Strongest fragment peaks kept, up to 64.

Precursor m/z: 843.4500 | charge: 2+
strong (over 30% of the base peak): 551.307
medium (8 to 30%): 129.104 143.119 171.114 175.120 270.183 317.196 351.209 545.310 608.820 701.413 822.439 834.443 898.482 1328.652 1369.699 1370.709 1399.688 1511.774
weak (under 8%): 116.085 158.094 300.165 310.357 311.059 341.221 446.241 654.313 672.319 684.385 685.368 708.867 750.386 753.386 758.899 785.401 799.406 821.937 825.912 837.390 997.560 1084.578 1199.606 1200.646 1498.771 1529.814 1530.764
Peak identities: 175.120 (y1), 317.196 (y3), 446.241 (y4), 545.310 (y5), 701.413 (y6), 551.307 (y10 2+), 608.820 (y11 2+), 708.867 (y13 2+), 171.114 (b2), 270.183 (b3), 341.221 (b4), 672.319 (b7), 1369.699 (b13), 685.368 (b13 2+), 1511.774 (b15), 158.094 (y1-NH3), 300.165 (y3-NH3), 684.385 (y6-NH3), 799.406 (y7-NH3), 898.482 (y8-NH3), 997.560 (y9-NH3), 1084.578 (y10-NH3), 1199.606 (y11-NH3), 1328.652 (y12-NH3), 1399.688 (y13-NH3), 1498.771 (y14-NH3), 654.313 (b7-H2O), 753.386 (b8-H2O), 143.119 (a2), 834.443 (parent-H2O 2+), 1370.709 (b13 M+1)
Proposed sequence: AVVAEDSVVDRVEAAR
How sure: very strong
Modified residues: none | Precursor mass error: +6.5 ppm | Cleavages seen: 11 of 15 | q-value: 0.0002 | Source protein: Acyl-CoA synthetase (C3Y92_09050, A0A4P6HLD0) | Position in protein: 132-147 | Precursor neutral mass: 1684.885 Da

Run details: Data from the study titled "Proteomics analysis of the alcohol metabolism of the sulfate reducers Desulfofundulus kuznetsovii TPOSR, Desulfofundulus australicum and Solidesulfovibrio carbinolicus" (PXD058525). Experimental condition: material: cells; genotype: wild type; treatment: electron donor: ethanol; dose: 20 mM; medium: sulfate basal medium with cobalt and vitamin B12; time: mid-exponential phase. The peptides result from digestion with trypsin. Fragmentation by HCD; spectra measured on Orbitrap Exploris 480.